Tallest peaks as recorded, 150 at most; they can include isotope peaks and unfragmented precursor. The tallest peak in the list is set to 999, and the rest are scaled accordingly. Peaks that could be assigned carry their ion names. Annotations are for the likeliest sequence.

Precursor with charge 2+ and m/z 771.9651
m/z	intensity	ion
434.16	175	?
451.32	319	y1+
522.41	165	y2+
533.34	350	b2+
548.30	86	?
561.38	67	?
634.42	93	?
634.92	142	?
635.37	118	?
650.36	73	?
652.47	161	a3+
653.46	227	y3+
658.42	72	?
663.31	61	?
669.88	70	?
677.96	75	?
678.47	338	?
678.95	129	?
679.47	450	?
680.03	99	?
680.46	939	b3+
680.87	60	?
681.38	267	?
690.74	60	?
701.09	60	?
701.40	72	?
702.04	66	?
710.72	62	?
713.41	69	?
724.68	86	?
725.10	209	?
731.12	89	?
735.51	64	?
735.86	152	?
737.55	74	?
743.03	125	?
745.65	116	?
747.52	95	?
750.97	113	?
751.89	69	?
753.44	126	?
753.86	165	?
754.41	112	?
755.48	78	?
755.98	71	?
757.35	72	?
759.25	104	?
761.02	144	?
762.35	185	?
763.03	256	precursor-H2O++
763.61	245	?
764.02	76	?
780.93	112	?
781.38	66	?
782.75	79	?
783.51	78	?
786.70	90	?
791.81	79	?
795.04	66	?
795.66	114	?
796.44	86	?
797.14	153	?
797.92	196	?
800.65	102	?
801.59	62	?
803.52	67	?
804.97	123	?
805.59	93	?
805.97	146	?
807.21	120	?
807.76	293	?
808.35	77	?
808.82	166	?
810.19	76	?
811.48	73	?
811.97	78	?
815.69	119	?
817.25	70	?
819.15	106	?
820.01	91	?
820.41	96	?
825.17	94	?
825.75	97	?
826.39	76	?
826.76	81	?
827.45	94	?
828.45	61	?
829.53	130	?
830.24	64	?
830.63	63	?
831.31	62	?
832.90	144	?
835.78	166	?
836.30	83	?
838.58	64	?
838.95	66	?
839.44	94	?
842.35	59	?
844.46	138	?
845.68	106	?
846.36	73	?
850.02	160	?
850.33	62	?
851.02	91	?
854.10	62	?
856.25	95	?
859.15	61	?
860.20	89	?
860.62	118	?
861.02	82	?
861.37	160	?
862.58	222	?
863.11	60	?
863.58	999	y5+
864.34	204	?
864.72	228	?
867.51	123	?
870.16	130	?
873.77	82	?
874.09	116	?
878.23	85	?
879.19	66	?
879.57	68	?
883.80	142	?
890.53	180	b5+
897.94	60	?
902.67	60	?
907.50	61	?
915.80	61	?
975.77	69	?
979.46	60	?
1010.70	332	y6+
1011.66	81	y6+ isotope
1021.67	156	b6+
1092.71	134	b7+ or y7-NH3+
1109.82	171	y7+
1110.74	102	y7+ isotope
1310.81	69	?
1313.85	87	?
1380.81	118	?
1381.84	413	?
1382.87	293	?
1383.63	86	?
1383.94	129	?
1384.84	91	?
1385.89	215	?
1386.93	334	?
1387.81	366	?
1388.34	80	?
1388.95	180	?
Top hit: [TMTpro]-EVFPIMAK[TMTpro] (prob. 98%)
Formula: C60[13C]14H121N11[15N]4O17S
Mass error: +1.3 ppm
Backbone bonds with an ion: 6 of 7
Stretches of unproven order: P4-I5

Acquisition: This one is from Macaca mulatta. Experimental condition: run type: fraction series; material: seminal fluid; mixed conditions: pre-THC, moderate THC, heavy THC and post-discontinuation samples plus pooled reference. Protein cleavage by trypsin. The instrument used was Orbitrap Fusion. Fragment masses are of low resolution, good to about 0.5 m/z.